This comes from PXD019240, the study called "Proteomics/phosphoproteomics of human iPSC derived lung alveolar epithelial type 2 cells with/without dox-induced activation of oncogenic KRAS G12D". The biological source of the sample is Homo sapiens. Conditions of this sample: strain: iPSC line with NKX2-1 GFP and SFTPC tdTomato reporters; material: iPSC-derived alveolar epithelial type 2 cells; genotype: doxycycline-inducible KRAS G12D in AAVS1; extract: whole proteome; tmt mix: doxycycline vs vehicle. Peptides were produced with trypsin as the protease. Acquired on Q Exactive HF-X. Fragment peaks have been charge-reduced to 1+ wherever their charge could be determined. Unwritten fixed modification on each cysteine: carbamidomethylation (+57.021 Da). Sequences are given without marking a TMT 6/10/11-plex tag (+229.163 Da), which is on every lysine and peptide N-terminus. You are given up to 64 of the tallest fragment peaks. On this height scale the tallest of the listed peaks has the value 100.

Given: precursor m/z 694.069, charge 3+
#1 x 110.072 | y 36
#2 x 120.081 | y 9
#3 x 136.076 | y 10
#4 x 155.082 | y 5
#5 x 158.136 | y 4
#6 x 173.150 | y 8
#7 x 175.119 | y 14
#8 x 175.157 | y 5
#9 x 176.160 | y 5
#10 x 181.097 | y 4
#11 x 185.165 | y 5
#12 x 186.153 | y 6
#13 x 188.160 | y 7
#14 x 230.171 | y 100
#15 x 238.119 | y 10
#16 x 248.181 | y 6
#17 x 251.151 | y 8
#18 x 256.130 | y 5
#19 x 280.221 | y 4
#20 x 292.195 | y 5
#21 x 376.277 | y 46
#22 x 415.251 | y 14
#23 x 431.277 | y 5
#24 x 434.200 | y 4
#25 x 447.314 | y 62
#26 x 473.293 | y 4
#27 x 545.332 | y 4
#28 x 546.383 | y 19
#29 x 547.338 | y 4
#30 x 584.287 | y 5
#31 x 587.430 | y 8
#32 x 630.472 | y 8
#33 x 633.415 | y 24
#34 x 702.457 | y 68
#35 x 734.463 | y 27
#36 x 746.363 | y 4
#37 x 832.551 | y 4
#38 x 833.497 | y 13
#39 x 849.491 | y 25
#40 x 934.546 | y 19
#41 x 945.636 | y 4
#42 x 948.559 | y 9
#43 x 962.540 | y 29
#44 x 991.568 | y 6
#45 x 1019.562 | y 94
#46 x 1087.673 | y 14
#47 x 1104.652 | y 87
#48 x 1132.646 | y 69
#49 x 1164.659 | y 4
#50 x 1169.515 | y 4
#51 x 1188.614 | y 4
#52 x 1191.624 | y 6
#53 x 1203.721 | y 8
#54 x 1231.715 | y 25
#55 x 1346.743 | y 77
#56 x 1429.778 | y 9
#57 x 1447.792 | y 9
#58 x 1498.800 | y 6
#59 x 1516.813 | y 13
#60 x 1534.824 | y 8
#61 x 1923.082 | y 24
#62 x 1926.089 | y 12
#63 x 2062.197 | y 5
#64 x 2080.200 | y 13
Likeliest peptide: KDMEGLVDTSVAK - high, 99%
PTMs: only the fixed ones | Share of listed intensity explained: 75% | Bonds covered: 12 of 12 | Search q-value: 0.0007 | Protein match: Tuberin (TSC2, P49815) | Species: Homo sapiens | Precursor neutral mass: 2079.185 Da
Fragment ions: 230.17 [tag ion], 1019.56 [b5], 1104.65 [a6], 1346.74 [b8], 1132.65 [b6], 702.46 [b2], 447.31 [y2], 376.28 [y1], 962.54 [b4], 734.46 [y5], 1231.72 [b7], 849.49 [y6], 633.42 [y4], 546.38 [y3], 934.55 [a4], 2080.20 [parent], 833.50 [b3], 1516.81 [b10-H2O], 1429.78 [b9-H2O], 948.56 [y7], 1447.79 [b9], 1534.82 [b10], 1203.72 [a7], 587.43 [b1], 991.57 [a5]